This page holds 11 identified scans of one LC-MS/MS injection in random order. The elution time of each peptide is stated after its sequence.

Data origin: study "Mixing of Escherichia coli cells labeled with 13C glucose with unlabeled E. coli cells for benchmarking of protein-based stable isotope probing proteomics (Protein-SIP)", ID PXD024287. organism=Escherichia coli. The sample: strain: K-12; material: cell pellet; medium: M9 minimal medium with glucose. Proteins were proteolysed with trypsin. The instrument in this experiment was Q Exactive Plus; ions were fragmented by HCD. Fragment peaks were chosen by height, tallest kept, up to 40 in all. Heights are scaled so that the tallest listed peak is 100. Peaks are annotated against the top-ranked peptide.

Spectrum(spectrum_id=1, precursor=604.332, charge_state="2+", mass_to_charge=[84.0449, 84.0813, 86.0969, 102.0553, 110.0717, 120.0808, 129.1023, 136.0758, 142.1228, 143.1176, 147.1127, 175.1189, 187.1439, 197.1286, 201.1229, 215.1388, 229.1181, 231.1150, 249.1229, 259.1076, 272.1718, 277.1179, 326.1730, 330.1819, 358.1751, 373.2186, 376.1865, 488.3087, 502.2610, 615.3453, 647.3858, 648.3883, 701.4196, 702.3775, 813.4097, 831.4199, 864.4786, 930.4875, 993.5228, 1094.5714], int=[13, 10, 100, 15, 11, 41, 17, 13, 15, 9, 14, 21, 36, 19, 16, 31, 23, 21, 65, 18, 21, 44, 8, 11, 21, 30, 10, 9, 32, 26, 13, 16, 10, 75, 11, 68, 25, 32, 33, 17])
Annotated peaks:
84.0449,imm(E-H2O)
84.0813,imm(K-NH3)
86.0969,imm(L/I)
102.0553,imm(E)
129.1023,y1-H2O
136.0758,imm(Y)
147.1127,y1
187.1439,a2
197.1286,b2-H2O
215.1388,b2
326.1730,b3-H2O
488.3087,y4
701.4196,y6
864.4786,y7
993.5228,y8
1094.5714,y9
Best match: ITEYNVELVK
Conf.: 0.99
Another precursor seems to contribute: EFVESLETPR, charge 2, m/z 603.80; its peaks: y1 175.1189, y2 272.1718, b2 277.1179, y3 373.2186, b3 376.1865, y4 502.2610, y5 615.3453, y6 702.3775, y7 831.4199, y8 930.4875
tR = 67.9 min

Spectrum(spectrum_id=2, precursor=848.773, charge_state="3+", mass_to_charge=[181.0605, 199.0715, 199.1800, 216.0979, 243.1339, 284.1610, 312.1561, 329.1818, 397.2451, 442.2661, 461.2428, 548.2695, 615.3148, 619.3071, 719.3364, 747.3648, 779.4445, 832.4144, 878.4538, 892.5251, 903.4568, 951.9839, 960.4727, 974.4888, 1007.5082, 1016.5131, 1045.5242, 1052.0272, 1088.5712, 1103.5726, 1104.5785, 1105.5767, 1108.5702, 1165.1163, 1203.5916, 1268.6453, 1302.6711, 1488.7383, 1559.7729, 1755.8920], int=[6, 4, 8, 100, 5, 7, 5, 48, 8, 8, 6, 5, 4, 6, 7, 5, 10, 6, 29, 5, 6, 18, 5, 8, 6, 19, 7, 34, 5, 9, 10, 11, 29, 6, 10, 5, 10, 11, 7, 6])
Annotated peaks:
199.0715,b2-NH3
216.0979,b2
312.1561,b3-NH3
329.1818,b3
442.2661,b4
461.2428,LAEF internal
548.2695,y5
619.3071,y6
747.3648,y7
878.4538,y16^2+
951.9839,y17^2+
960.4727,y9
1007.5082,y18-H2O^2+
1016.5131,y18^2+
1052.0272,y19^2+
1088.5712,y10
1108.5702,y20^2+
1165.1163,y21^2+
1203.5916,y11
1302.6711,y12
1488.7383,y13
1559.7729,y14
1755.8920,y16
Best match: TNILAEFPVAWVDKNVQANGTEK
Conf.: 0.99
tR = 98.2 min

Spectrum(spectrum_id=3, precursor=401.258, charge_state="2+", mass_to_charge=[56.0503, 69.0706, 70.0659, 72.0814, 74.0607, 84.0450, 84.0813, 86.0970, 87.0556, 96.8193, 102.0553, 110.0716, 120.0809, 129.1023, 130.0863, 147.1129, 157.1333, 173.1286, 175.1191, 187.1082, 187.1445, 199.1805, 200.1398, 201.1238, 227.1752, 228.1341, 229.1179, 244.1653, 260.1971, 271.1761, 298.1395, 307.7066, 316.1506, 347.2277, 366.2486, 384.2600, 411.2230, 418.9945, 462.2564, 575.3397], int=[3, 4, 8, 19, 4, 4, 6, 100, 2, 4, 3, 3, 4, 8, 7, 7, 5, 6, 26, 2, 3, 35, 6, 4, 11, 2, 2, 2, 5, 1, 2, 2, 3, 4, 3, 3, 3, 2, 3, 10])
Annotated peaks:
84.0813,imm(K-NH3)
86.0970,imm(L/I)
129.1023,y1-H2O
130.0863,y1-NH3
147.1129,y1
173.1286,SI-CO internal
199.1805,a2
201.1238,SI internal
227.1752,b2
229.1179,LD internal
260.1971,y2
298.1395,LDS-H2O internal
316.1506,LDS internal
347.2277,y3
462.2564,y4
575.3397,y5
Best match: IILDSIK
Conf.: 0.99
tR = 63.6 min

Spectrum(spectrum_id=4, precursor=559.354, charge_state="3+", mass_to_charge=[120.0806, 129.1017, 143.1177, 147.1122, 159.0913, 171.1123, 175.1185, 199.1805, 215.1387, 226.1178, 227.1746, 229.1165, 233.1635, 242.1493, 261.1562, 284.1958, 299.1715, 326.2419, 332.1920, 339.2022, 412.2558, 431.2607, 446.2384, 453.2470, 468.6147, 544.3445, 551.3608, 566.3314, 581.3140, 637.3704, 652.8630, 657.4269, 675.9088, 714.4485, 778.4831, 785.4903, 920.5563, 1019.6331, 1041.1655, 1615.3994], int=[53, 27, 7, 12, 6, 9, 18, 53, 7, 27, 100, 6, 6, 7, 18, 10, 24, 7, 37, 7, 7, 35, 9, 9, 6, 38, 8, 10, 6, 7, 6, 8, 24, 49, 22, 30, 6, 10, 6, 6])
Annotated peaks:
129.1017,y1-H2O
143.1177,LG-CO internal
147.1122,y1
171.1123,LG internal
199.1805,a2
226.1178,PGA internal
227.1746,b2
242.1493,GAL internal
261.1562,y2
284.1958,GLL internal
299.1715,GALG internal
326.2419,b3
332.1920,y3
339.2022,PGAL internal
431.2607,y4
453.2470,PGALGG internal
544.3445,y5
551.3608,b6
657.4269,y6
675.9088,y15^2+
714.4485,y7
778.4831,b9
785.4903,y8
1019.6331,b12
Best match: LLVPGALGGLAGLLVANK
Conf.: 0.99
tR = 116.5 min

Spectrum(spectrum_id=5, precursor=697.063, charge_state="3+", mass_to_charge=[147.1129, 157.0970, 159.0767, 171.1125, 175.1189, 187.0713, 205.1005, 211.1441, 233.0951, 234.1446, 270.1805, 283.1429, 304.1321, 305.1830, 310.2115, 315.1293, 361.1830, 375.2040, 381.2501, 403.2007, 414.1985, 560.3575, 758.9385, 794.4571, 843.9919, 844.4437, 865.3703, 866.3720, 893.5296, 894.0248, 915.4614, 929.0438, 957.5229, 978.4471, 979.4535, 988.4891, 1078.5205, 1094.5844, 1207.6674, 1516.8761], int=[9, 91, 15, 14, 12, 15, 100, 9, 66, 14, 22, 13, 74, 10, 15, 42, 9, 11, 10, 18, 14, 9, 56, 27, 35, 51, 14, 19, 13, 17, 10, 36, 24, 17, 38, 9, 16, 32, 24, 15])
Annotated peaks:
147.1129,y1
159.0767,AS internal
171.1125,AV internal
205.1005,a2
211.1441,PL internal
233.0951,b2
234.1446,y2
270.1805,AVV internal
304.1321,b3
305.1830,y3
310.2115,PLV internal
375.2040,a4
381.2501,VAPL internal
403.2007,b4
560.3575,PLVLH internal
758.9385,y14^2+
794.4571,y15^2+
843.9919,y16^2+
844.4437,y8
893.5296,y17^2+
894.0248,y17^2+ iso1
929.0438,y18^2+
957.5229,y9
1094.5844,y10
1207.6674,y11
1516.8761,y14
Best match: TMAVVAPLVLHLPAEEIASK
Conf.: 0.99
tR = 95.8 min

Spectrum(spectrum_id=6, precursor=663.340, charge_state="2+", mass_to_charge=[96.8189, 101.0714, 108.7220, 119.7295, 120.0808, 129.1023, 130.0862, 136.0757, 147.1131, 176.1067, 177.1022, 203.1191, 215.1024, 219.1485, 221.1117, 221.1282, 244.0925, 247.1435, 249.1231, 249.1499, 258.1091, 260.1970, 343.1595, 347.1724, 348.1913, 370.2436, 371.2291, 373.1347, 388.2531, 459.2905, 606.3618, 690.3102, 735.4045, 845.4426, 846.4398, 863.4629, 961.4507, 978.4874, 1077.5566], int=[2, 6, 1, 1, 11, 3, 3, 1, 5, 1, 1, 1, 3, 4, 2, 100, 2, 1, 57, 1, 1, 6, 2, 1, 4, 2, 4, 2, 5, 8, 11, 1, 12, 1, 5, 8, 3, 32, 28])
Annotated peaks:
101.0714,imm(Q)
120.0808,imm(F)
129.1023,y1-H2O
130.0862,y1-NH3
147.1131,y1
215.1024,VD internal
219.1485,FV-CO internal
221.1282,a2
244.0925,DQ internal
247.1435,FV internal
249.1231,b2
258.1091,QE internal
260.1970,y2
343.1595,VDQ internal
347.1724,FAQ internal
348.1913,b3
370.2436,y3-H2O
371.2291,y3-NH3
373.1347,DQE internal
388.2531,y3
459.2905,y4
606.3618,y5
735.4045,y6
845.4426,y7-H2O
846.4398,y7-NH3
863.4629,y7
961.4507,y8-NH3
978.4874,y8
1077.5566,y9
Best match: TFVDQEFAQIK
Conf.: 0.99
tR = 78.6 min

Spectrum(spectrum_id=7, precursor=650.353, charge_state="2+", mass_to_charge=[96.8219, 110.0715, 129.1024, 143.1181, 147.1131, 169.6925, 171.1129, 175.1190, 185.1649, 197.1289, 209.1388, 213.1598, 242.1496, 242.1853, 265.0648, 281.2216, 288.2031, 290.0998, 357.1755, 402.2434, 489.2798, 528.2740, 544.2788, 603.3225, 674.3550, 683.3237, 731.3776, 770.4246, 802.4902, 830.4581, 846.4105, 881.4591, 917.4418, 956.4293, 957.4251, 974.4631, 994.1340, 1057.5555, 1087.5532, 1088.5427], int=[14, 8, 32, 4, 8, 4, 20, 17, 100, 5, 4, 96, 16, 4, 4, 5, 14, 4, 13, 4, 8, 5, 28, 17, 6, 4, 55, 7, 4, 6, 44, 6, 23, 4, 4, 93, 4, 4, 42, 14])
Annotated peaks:
143.1181,IG-CO internal
171.1129,IG internal
175.1190,y1
185.1649,a2
213.1598,b2
242.1496,IGA internal
357.1755,IGAD internal
402.2434,y3
489.2798,y4
544.2788,y11^2+
603.3225,y5
674.3550,y6
731.3776,y7
846.4105,y8
917.4418,y9
957.4251,y10-NH3
974.4631,y10
1087.5532,y11
Best match: LVIGADGANSQVR
Conf.: 0.99
tR = 54.0 min

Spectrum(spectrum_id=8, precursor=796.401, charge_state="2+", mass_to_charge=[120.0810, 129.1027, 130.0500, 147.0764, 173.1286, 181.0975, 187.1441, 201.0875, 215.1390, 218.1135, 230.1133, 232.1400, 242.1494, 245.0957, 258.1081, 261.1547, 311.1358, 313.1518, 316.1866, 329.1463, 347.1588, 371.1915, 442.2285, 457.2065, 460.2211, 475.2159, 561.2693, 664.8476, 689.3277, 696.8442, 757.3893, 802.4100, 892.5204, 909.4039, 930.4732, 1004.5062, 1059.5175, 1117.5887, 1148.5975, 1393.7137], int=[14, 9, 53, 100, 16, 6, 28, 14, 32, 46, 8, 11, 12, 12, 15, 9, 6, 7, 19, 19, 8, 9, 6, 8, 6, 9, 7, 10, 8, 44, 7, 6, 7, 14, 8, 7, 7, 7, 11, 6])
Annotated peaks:
120.0810,imm(F)
130.0500,y1-NH3
147.0764,y1
187.1441,a2
201.0875,y2-NH3
215.1390,b2
218.1135,y2
230.1133,TQ internal
242.1494,QL internal
258.1081,QE internal
313.1518,PTN internal
316.1866,b3
329.1463,y3-H2O
347.1588,y3
371.1915,LQE internal
442.2285,LQEA internal
457.2065,y4-H2O
460.2211,PTNF internal
475.2159,y4
561.2693,PTNFT internal
689.3277,PTNFTQ internal
757.3893,b7-H2O
1004.5062,b9
1117.5887,b10
Best match: TLTPTNFTQLQEAQ
Conf.: 0.99
tR = 87.4 min

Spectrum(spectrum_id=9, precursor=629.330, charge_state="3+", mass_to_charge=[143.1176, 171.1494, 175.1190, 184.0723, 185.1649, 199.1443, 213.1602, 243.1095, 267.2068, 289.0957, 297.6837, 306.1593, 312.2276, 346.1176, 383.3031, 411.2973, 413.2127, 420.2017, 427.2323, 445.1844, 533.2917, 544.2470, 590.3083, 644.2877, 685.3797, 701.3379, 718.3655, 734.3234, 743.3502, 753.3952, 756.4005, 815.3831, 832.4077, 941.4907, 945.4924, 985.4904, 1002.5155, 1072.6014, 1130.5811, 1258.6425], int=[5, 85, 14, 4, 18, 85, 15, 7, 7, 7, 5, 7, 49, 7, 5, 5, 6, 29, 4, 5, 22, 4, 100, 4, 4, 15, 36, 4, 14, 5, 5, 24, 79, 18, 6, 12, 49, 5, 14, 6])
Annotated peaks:
171.1494,a2
175.1190,y1
185.1649,VI-CO internal
199.1443,b2
213.1602,VI internal
243.1095,NQ internal
289.0957,C[Carbamidomethyl]GA internal
306.1593,y2
312.2276,b3
346.1176,GC[Carbamidomethyl]GA internal
383.3031,a4
411.2973,b4
413.2127,QGLN internal
420.2017,y3
533.2917,y4
590.3083,y5
685.3797,b7
701.3379,y6-NH3
718.3655,y6
756.4005,b8
815.3831,y7-NH3
832.4077,y7
941.4907,b10
945.4924,y8
985.4904,y9-NH3
1002.5155,y9
1130.5811,y10
1258.6425,y12
Best match: VVIVGC[Carbamidomethyl]GAQGLNQGLNMR
Conf.: 0.99
tR = 76.9 min

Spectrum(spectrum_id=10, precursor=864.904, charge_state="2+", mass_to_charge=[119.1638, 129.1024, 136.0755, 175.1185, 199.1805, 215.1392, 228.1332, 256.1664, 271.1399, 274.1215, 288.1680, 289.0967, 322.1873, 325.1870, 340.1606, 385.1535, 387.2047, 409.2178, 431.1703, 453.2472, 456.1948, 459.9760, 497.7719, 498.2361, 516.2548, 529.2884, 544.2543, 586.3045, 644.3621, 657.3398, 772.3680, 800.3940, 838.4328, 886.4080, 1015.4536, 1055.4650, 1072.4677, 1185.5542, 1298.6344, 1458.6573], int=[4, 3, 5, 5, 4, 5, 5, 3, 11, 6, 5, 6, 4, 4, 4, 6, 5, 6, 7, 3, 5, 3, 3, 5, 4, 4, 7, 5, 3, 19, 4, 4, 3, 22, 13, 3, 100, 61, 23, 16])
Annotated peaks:
175.1185,y1
271.1399,b3
274.1215,C[Carbamidomethyl]L internal
289.0967,QC[Carbamidomethyl] internal
322.1873,y2
387.2047,C[Carbamidomethyl]LL internal
409.2178,y3
431.1703,b4
544.2543,b5
657.3398,b6
772.3680,y6
886.4080,y7
1015.4536,y8
1072.4677,b10
1185.5542,y10
1298.6344,y11
1458.6573,y12
Best match: AAQC[Carbamidomethyl]LLGENDFTSFR
Conf.: 0.99
tR = 84.7 min

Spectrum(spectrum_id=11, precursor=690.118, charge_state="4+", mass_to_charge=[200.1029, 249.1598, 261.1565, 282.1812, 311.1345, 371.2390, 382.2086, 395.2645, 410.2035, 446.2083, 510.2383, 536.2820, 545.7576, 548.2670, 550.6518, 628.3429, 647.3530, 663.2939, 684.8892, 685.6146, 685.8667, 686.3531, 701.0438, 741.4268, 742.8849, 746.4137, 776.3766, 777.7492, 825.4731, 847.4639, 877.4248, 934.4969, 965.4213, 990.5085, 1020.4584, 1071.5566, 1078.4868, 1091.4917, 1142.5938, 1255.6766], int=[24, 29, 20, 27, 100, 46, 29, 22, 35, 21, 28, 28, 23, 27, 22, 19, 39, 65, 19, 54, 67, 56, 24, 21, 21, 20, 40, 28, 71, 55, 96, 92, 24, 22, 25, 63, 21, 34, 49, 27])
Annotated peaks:
200.1029,b2
282.1812,PAL internal
311.1345,b3-NH3
371.2390,y3
395.2645,PALI internal
410.2035,b4-NH3
446.2083,b8-H2O^2+
510.2383,b9-H2O^2+
536.2820,y9^2+
545.7576,b10-H2O^2+
550.6518,y15^3+
628.3429,y11^2+
647.3530,y5
684.8892,y12^2+
685.6146,prec-H2O^4+
685.8667,prec-NH3^4+
701.0438,y19^3+
741.4268,y13^2+
742.8849,b14-H2O^2+
746.4137,y6
777.7492,y21^3+
825.4731,y15^2+
847.4639,y7
934.4969,y8
1020.4584,b9-NH3
1071.5566,y9
1091.4917,b10-NH3
1142.5938,y10
1255.6766,y11
Best match: QAQVVMHDQAPALIIAHSTVFEPVR
Conf.: 0.99
Another precursor seems to contribute: LYTTNADGELITIDTADNK, charge 3, m/z 690.01; its peaks: y2 261.1565, y5 548.2670, y6 663.2939, y7 776.3766, y8 877.4248, b9 965.4213, y9 990.5085
tR = 81.8 min